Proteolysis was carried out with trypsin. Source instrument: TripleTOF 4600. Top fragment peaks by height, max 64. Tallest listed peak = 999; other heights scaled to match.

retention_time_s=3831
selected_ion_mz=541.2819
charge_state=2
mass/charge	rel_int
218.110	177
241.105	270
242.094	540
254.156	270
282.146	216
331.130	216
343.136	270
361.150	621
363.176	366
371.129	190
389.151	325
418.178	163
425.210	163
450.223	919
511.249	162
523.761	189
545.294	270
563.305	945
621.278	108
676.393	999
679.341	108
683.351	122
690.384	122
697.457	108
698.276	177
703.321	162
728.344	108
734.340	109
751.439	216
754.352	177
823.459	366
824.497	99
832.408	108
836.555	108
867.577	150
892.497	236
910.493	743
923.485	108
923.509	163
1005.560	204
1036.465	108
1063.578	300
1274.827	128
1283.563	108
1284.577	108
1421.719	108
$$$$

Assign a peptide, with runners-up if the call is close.
1. GNSFILSSEK, almost certain, 99%

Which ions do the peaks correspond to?
450.223 -> y4 | 563.305 -> y5 | 676.393 -> y6 | 823.459 -> y7 | 910.493 -> y8 | 545.294 -> y5-H2O | 389.151 -> b4-NH3

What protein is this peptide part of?
Nuclear pore complex protein Nup133 (XELAEV_18018579mg, A0A974DD84), residues 208 to 217; the same sequence is also encoded elsewhere (other genes: 1).

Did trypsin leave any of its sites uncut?
It has none.

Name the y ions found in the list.
y4, y5, y6, y7 and y8.

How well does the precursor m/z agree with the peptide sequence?
Calc. m/z 541.2798, error +3.8 ppm.